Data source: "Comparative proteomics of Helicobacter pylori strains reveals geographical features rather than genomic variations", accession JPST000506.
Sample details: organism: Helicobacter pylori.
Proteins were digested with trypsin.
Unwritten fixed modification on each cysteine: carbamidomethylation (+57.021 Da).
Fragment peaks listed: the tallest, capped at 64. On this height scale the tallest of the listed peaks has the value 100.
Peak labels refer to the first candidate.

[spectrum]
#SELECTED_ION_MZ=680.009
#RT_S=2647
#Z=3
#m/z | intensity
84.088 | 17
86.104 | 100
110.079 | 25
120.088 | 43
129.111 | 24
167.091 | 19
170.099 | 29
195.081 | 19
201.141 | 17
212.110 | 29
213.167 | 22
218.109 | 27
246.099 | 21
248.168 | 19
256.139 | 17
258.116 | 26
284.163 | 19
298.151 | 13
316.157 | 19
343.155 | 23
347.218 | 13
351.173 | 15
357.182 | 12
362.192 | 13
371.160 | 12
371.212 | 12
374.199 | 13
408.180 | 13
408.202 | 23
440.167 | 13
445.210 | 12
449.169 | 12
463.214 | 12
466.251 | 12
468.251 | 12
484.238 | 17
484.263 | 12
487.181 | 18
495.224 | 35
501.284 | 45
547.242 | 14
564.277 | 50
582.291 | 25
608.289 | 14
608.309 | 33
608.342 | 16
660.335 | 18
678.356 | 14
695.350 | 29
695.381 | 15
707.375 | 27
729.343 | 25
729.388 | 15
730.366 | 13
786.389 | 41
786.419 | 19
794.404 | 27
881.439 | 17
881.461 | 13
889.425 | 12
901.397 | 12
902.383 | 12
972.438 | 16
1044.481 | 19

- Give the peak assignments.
  b2-NH3 (195.081), b2 (212.110), y2 (248.168), int PSV (284.163), y3 (408.202), int IFSD (463.214), int PSPSV (468.251), y4 (495.224), b6-H2O (564.277), b6 (582.291), y5 (608.309), b7-NH3 (678.356), b7 (695.381), y6 (707.375), y7 (794.404), y8 (881.439), b10 (1044.481)

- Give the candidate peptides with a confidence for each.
  NPSPSVIFSDLSSVLSCTK (secure)

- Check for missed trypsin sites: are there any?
  No site was missed.

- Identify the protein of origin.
  Protein hydE (BIZ48_03040, A0A1Q9J9Z3, Helicobacter pylori), residues 169 to 187 (other genes whose proteins hold it: 18).